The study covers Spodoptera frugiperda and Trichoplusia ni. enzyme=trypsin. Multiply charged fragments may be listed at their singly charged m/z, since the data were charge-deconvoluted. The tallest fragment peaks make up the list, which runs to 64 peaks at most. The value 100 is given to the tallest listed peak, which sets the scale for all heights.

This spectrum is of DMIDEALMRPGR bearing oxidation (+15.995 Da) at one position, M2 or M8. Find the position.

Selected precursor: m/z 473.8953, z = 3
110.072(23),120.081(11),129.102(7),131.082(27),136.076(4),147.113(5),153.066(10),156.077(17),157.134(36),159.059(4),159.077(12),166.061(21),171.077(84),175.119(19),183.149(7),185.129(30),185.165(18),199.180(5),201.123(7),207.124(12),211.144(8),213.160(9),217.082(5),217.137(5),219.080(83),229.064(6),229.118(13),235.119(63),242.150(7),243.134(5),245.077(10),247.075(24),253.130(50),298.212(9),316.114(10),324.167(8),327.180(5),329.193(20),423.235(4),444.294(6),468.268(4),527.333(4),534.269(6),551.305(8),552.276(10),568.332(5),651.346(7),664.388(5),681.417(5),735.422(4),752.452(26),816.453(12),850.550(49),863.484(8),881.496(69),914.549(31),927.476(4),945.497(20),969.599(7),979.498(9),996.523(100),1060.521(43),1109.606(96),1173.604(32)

Placement on M8 fits b2 at 247.075, y9 at 1060.521 and y10 at 1173.604; placement on M2 does not. M8 is the site: DMIDEALM[+15.9949]RPGR.

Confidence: very high, 99%
Peak annotations: 175.119 y1, 219.080 a2, 229.064 b2-H2O, 247.075 b2, 316.114 int. DEA, 329.193 y3, 468.268 y4-NH3, 568.332 y5-CH4SO, 681.417 y6-CH4SO, 752.452 y7-CH4SO, 816.453 y7, 881.496 y8-CH4SO, 927.476 y8-H2O, 945.497 y8, 996.523 y9-CH4SO, 1060.521 y9, 1109.606 y10-CH4SO, 1173.604 y10